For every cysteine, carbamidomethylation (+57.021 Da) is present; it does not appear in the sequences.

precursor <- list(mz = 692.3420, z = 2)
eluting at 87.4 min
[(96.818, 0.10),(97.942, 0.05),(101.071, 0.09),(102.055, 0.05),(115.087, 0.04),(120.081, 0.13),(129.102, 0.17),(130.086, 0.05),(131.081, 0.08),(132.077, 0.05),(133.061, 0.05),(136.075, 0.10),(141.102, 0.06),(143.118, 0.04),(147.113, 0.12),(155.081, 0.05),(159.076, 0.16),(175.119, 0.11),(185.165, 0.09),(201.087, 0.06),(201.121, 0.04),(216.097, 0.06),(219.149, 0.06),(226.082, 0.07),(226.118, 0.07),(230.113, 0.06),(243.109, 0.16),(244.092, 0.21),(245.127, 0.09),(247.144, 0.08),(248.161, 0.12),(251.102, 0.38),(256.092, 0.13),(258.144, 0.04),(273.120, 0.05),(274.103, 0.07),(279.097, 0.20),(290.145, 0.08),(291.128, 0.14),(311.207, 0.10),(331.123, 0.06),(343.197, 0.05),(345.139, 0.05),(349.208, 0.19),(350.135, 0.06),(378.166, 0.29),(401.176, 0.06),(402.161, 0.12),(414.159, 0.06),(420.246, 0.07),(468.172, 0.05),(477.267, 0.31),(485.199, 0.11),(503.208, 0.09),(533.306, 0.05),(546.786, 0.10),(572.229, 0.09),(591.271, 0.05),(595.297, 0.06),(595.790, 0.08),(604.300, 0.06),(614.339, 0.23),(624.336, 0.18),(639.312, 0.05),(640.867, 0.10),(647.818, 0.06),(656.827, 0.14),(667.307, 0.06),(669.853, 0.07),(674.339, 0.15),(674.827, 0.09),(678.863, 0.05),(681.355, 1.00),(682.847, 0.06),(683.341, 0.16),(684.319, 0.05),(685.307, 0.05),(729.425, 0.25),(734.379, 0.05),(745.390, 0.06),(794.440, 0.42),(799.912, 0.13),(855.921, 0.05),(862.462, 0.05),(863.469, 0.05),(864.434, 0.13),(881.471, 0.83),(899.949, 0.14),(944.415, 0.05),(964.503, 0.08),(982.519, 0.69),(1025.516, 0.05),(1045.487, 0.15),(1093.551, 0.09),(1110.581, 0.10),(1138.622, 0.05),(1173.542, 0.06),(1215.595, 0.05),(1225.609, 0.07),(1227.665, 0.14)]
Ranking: {"ASN[Deamidated]QTSLGFGATTK": 0.98}
Formula: C58H94N16O23
Theoretical neutral mass: 1382.6678 Da
Share of listed intensity explained: 55%
Neutral mass: 1382.669 Da
Order not shown by the fragments: none
Annotation: 101.071 -> imm(Q), 120.081 -> imm(F), 129.102 -> y1-18, 130.086 -> y1-17, 131.081 -> a2, 147.113 -> y1, 159.076 -> b2, 201.121 -> internal SL, 216.097 -> internal N[Deamidated]Q-28, 230.113 -> internal QT, 244.092 -> internal N[Deamidated]Q, 248.161 -> y2, 256.092 -> b3-18, 258.144 -> internal SLG, 274.103 -> b3, 331.123 -> internal SN[Deamidated]Q, 345.139 -> internal N[Deamidated]QT, 349.208 -> y3, 402.161 -> b4, 420.246 -> y4, 477.267 -> y5, 485.199 -> b5-18, 503.208 -> b5, 546.786 -> y11-18(2+), 572.229 -> b6-18, 604.300 -> y12-18(2+), 624.336 -> y6, 647.818 -> y13-18(2+), 656.827 -> y13(2+), 681.355 -> y7, 683.341 -> precursor-18(2+), 685.307 -> b7-18, 794.440 -> y8, 863.469 -> y9-18, 881.471 -> y9, 964.503 -> y10-18, 982.519 -> y10, 1093.551 -> y11-17, 1110.581 -> y11, 1225.609 -> y12

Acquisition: Recorded for this sample: organism: Synechococcus; treatment: cyanophage infection. Peptides were produced with trypsin as the protease. Instrument and fragmentation method: Q Exactive, HCD.